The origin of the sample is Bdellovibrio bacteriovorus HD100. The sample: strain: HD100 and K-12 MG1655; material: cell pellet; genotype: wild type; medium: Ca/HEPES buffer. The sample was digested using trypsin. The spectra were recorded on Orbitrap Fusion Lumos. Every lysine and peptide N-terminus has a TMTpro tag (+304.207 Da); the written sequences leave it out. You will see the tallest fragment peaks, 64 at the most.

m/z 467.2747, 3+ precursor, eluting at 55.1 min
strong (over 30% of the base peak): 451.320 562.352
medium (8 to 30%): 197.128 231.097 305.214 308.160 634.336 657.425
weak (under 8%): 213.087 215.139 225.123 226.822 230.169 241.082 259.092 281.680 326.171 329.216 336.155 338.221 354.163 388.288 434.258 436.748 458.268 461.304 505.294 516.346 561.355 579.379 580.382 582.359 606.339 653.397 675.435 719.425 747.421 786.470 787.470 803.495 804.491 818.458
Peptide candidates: {"EAEIAMK": "99%"}
Chemical formula: C49[13C]14H108N10[15N]4O18S
Intensity explained: 27%
Cleavages seen: 6 of 6
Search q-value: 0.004
Neutral mass: 1398.802 Da
Assigned peaks: tag ion 305.214, b1 434.258, y1 451.320, b2 505.294, y2 582.359, a3 606.339, b3 634.336, y3 653.397, a4 719.425, b4 747.421, b5 818.458